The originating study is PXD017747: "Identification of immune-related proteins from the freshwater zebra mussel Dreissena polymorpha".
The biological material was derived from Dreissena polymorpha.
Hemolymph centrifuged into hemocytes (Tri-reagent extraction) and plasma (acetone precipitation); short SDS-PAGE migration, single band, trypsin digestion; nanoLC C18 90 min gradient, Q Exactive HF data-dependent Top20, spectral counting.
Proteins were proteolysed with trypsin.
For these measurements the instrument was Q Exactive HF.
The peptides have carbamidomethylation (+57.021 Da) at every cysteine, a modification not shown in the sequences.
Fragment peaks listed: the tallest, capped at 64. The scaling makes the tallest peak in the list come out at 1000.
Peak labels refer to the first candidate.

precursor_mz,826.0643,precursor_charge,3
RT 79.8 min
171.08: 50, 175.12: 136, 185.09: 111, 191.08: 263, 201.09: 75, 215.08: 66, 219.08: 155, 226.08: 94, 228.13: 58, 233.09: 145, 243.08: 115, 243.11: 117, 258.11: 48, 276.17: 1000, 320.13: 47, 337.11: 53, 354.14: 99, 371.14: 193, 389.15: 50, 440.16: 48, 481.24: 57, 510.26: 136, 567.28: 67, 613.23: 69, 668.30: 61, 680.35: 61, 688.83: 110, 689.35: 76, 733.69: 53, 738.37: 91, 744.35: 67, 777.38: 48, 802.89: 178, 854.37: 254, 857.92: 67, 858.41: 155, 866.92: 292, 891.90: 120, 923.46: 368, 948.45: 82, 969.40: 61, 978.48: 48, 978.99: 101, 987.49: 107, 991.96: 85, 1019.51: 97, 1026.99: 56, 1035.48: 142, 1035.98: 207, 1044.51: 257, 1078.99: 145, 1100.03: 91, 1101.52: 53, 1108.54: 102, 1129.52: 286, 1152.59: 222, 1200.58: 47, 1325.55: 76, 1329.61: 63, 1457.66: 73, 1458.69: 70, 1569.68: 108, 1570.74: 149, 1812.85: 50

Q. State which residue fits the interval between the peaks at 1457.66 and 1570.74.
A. Observed difference: 113.08. Matching residue: leucine or isoleucine (L/I). Residue mass: 113.08.

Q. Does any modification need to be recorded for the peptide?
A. Negative.

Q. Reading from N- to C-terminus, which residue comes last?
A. That is arginine (R).

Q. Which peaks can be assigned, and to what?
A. 276.17 y2, 923.46 y15²⁺, 866.92 y14²⁺, 1044.51 y17²⁺, 854.37 b7-H2O, 371.14 b3-H2O, 802.89 y13²⁺, 858.41 y14-NH3²⁺, 1570.74 b13, 233.09 a2, 510.26 y8²⁺, 175.12 y1, 243.11 internal QN, 243.08 b2-H2O, 688.83 y11²⁺, 987.49 y16²⁺, 1108.54 y18²⁺, 978.99 y16-NH3²⁺, 1019.51 y8, 1100.03 y18-NH3²⁺, 738.37 y12²⁺, 1457.66 b12, 1458.69 y12-NH3, 613.23 b5-H2O, 857.92 y14-H2O²⁺, 389.15 b3, 978.48 y16-H2O²⁺, 258.11 internal QE, 777.38 y6

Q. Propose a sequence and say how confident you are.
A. EMQNQLQEVLEDLETERDTR
Estimated confidence: 0.90
Could also be: nothing close

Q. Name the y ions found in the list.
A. y1, y2, y6, y8, y11, y12, y13, y14, y15, y16, y17 and y18.